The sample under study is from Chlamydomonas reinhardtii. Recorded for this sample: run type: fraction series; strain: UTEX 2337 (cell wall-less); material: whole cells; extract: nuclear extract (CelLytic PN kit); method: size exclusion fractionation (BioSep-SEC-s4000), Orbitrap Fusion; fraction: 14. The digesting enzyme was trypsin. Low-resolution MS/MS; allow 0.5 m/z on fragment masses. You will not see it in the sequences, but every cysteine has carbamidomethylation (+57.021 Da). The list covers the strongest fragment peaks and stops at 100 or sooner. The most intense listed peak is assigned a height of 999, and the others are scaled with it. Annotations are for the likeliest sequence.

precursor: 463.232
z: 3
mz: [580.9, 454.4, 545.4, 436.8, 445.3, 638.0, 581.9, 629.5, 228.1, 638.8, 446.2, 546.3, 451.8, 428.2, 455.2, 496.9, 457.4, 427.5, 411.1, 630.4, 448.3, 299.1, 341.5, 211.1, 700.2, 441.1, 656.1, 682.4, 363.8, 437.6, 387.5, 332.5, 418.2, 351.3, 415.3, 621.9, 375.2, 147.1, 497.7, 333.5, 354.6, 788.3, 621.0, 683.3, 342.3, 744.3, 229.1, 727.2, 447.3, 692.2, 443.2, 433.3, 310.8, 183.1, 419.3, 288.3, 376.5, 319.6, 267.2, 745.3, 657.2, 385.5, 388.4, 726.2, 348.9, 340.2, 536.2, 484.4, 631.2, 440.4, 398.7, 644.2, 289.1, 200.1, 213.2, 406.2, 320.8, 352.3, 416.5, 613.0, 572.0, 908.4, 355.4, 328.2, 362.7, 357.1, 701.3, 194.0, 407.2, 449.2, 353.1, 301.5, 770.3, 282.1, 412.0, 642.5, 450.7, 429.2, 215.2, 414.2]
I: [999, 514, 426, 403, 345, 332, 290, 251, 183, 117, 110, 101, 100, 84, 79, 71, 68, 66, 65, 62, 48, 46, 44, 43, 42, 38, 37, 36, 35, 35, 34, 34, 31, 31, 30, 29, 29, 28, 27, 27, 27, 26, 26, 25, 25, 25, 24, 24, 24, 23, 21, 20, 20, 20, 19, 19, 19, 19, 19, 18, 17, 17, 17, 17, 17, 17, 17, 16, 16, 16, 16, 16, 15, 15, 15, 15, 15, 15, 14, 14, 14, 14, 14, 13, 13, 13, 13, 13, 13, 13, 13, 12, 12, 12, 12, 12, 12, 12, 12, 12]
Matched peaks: 147.1 = y1 +K, 375.2 = y3 +LD, 692.2 = y5 +WM, 415.3 = y6++ +H, 496.9 = y7++ +Y, 545.4 = y8++ +P, 580.9 = y9++ +A, 638.0 = y10++ +N, 228.1 = b2 +LN, 299.1 = b3 +A, 211.1 = b2-NH3
Peptide candidates:
* LNAPYHWMLDK, probability 99%
PTMs: none; Calculated mass: 1386.6754 Da; Protein: 40S ribosomal protein S4 (CHLRE_06g308250v5, A8IMP6); Residues: 12-22; Organism: Chlamydomonas reinhardtii; Measured neutral mass: 1386.674 Da; Residues whose order the peaks leave open: W7-M8, L9-D10